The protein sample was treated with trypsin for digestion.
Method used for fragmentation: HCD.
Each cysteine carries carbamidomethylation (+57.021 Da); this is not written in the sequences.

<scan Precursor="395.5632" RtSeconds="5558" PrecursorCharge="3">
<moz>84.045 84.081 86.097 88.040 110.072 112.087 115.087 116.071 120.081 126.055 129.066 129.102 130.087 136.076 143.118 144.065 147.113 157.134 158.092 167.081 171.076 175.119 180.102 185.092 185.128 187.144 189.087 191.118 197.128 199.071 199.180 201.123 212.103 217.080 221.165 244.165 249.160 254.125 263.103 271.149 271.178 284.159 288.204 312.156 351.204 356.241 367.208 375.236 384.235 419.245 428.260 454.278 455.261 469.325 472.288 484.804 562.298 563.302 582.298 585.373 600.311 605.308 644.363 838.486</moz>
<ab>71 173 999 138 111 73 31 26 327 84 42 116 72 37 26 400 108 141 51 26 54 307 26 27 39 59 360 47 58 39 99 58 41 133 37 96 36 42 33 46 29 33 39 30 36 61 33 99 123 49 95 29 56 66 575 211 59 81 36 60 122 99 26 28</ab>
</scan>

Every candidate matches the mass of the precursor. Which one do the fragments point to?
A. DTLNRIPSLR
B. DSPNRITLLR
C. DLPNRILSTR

A (DTLNRIPSLR). Matched ions (b and y): 9 for A, 2 for B and 2 for C.

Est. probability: 0.99
Annotation: y1 at 175.119, y2 at 288.204, y3 at 375.236, y4 at 472.288, y5 at 585.373, y7++ at 428.260, y8++ at 484.804, b2 at 217.080, b5 at 600.311, y1-NH3 at 158.092, y2-NH3 at 271.178, y4-H2O at 454.278, y4-NH3 at 455.261, y7-NH3 at 838.486, b2-H2O at 199.071, b3-H2O at 312.156, b5-H2O at 582.298, a1 at 88.040, a2 at 189.087, PS-H2O internal at 167.081, PS internal at 185.092, SL internal at 201.123, LNR internal at 384.235, immonium L/I at 86.097, immonium R-NH3 at 112.087